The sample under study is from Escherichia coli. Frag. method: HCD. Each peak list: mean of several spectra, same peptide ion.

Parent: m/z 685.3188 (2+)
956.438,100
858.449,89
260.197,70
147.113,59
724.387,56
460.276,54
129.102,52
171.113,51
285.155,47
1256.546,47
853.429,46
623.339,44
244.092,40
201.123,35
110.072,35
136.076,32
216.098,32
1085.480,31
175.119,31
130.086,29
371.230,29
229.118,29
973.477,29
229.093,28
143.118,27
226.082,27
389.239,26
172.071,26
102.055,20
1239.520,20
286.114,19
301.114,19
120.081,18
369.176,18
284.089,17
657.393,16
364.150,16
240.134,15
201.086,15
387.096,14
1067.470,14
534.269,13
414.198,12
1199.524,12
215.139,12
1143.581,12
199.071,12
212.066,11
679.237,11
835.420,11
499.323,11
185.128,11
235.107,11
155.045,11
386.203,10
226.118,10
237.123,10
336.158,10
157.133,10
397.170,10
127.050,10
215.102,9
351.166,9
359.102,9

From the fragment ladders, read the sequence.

The 2+ precursor ion, m/z 685.3188, has neutral mass 1368.623 Da.

Reading the y ions from the C-terminus, with water plus a proton (19.018) as the start:
y1 147.113: +128.095 = K
y2 260.197: +113.084 = L/I
y3 389.239: +129.042 = E
y4 460.276: +71.037 = A
y5 623.339: +163.063 = Y
y6 724.387: +101.048 = T
y7 853.429: +129.042 = E
y8 956.438: +103.009 = C
y9 1085.480: +129.042 = E
y10 1199.524: +114.044 = N
y11 1256.546: +57.022 = G
From the final y ion to the whole peptide (MH+): 113.08 = L/I

b ions in order from the N-terminus, measured from a proton (1.007):
b2 171.113: +170.106 = a gap (could be A + V, or G + L/I, in either order)
b3 285.155: +114.042 = N
b4 414.198: +129.043 = E

The match is the peptide LGNECETYAELK. Its calculated mass is 1368.623 Da. The masses do not tell L from I, so that choice is not read from the ladders.

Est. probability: 99%
Peak assignments:
102.055,imm E
129.102,y1-H2O
130.086,y1-NH3
136.076,imm Y
143.118,a2
147.113,y1
171.113,b2
172.071,GN internal
201.086,AE internal
216.098,NE-CO internal
226.082,NE-H2O internal
235.107,YA internal
244.092,NE internal
260.197,y2
285.155,b3
301.114,GNE internal
336.158,TYA internal
364.150,YAE internal
371.230,y3-H2O
386.203,a4
389.239,y3
397.170,b4-NH3
414.198,b4
460.276,y4
623.339,y5
724.387,y6
835.420,y7-H2O
853.429,y7
956.438,y8
1067.470,y9-H2O
1085.480,y9
1199.524,y10
1239.520,y11-NH3
1256.546,y11